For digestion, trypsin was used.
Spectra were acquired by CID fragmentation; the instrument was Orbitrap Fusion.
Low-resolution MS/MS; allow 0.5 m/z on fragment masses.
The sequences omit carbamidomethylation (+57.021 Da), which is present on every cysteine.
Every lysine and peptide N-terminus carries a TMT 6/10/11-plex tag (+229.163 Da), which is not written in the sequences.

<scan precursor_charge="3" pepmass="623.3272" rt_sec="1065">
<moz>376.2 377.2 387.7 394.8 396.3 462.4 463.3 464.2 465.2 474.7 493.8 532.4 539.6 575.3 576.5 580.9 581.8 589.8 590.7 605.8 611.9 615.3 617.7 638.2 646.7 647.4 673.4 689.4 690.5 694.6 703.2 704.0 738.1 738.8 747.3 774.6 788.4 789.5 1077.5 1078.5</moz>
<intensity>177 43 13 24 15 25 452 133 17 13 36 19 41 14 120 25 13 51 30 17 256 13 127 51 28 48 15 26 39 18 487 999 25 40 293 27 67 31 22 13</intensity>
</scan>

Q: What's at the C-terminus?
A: That is lysine (K).

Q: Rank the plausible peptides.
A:
1) DMVNVCETNLSK	0.99

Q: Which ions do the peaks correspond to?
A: b10^2 703.2 | y2 463.3 | b11^2 747.3 | y1 376.2 | y2 13C 464.2 | precursor-H2O^3 617.7 | y3 576.5 | b5 788.4 | b8^2 589.8 | y1 13C 377.2 | b7^2 539.6 | y4 690.5 | b5 13C 789.5 | y5-NH3 774.6 | b4 689.4 | b8-H2O^2 580.9 | b11-H2O^2 738.1 | b7 1077.5 | b7 13C 1078.5

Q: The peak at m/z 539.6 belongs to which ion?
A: m/z 539.6 = b7^2; the first 7 residues (DMVNVCE), charge 2+.

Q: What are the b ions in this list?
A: b4, b5, b7, b8, b10 and b11.